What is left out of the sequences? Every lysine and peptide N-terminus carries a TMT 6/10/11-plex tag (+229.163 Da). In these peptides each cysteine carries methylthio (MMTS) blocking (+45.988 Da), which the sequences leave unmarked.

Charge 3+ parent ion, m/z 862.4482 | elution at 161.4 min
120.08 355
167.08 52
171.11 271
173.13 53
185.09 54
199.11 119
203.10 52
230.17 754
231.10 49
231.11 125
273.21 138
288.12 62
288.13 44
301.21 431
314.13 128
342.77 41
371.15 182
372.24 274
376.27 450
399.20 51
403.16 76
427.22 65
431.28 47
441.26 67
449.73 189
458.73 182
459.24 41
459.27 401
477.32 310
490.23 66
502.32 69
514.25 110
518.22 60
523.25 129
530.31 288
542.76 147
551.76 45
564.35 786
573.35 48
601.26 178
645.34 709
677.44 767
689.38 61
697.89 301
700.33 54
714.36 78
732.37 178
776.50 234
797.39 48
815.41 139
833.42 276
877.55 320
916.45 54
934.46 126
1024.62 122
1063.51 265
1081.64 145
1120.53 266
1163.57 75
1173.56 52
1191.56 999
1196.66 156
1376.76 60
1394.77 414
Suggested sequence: AASADSTTEGAPTDGFTVLSTK - very strong
Mods: only the fixed ones | Precursor error: -1.8 ppm | Backbone bonds with an ion: 20 of 21 | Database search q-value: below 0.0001
Matched peaks: 376.27 y1, 477.32 y2, 564.35 y3, 677.44 y4, 776.50 y5, 877.55 y6, 1024.62 y7, 1081.64 y8, 1196.66 y9, 1394.77 y11, 697.89 y11^2, 301.21 b1, 372.24 b2, 459.27 b3, 530.31 b4, 645.34 b5, 732.37 b6, 833.42 b7, 934.46 b8, 1063.51 b9, 1120.53 b10, 1191.56 b11, 1376.76 y11-H2O, 441.26 b3-H2O, 714.36 b6-H2O, 815.41 b7-H2O, 916.45 b8-H2O, 1173.56 b11-H2O, 273.21 a1, 431.28 a3, 502.32 a4, 1163.57 a11, 171.11 int. PT-CO, 185.09 int. TT-H2O, 199.11 int. PT, 203.10 int. TT, 231.10 int. TE, 288.12 int. TEG, 314.13 int. PTD, 371.15 int. PTDG, 518.22 int. PTDGF, 120.08 immonium F, 230.17 intact tag

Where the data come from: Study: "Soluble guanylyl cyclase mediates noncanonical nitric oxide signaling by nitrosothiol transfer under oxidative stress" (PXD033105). Organisms in this study: Mus musculus and Rattus norvegicus. Digestion: trypsin. What were the spectra measured on? Q Exactive HF.